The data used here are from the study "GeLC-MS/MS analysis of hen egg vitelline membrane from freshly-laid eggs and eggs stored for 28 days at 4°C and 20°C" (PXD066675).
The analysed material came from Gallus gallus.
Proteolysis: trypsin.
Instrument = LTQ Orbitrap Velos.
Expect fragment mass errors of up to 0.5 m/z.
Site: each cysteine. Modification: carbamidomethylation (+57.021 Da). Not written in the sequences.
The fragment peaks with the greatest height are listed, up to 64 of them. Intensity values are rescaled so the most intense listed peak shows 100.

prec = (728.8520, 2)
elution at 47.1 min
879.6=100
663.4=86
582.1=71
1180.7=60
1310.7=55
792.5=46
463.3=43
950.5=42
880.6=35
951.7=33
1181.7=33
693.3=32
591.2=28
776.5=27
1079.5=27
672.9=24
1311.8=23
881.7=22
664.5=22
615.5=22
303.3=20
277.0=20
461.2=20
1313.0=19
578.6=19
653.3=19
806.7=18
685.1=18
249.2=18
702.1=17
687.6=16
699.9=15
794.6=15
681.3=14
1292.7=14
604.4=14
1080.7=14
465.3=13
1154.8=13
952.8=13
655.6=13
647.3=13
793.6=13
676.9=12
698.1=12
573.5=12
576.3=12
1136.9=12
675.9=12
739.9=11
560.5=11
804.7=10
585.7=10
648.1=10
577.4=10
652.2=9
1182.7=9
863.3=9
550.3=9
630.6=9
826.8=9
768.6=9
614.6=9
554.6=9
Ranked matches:
1) IYTEASESLCGVK	0.99
Modifications: only the fixed ones
Chemical formula: C62H101N15O23S
Theoretical neutral mass: 1455.6915 Da
Error: -1.4 ppm
Share of listed intensity explained: 50%
Cleavages seen: 10 of 12
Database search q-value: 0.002
Protein: Metalloproteinase inhibitor 3 (TIMP3, P26652)
Position in protein: 83-95
Neutral mass: 1455.689 Da
Cleavage: one end was not made by the enzyme
Peak annotations:
* 249.2 = a2
* 303.3 = y3
* 463.3 = y4
* 550.3 = a5
* 576.3 = y5
* 647.3 = b6-H2O
* 663.4 = y6
* 664.5 = y6 13C
* 776.5 = b7-H2O
* 792.5 = y7
* 793.6 = y7 13C
* 879.6 = y8
* 880.6 = y8 13C
* 950.5 = y9
* 1079.5 = y10
* 1080.7 = y10 13C
* 1180.7 = y11
* 1181.7 = y11 13C
* 1292.7 = b12-H2O
* 1310.7 = b12
* 1311.8 = b12 13C